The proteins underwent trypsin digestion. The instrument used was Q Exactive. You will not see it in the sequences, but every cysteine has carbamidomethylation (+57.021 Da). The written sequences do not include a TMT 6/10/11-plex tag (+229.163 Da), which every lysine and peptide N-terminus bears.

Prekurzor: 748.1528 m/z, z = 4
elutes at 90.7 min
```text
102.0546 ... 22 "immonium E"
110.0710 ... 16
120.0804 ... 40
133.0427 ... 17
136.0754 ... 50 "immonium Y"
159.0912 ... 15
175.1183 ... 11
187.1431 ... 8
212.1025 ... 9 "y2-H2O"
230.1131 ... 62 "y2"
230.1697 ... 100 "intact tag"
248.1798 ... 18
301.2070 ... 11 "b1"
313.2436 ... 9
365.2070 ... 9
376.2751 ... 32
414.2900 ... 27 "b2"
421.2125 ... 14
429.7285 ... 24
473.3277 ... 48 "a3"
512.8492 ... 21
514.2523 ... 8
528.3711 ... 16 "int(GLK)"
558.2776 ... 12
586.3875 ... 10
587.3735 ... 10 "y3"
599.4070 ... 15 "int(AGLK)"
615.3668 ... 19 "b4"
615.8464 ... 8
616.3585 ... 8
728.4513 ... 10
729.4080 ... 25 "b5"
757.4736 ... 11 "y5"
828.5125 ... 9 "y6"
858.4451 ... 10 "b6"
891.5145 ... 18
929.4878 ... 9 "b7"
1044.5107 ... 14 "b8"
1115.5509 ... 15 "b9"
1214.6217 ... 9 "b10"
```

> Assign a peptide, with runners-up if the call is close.
AISNNEADAVTLDGGLVYEAGLKPN (confidence 0.99)

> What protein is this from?
Serotransferrin (TF, Q29443), residues 69 to 93.

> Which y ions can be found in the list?
y2, y3, y5 and y6.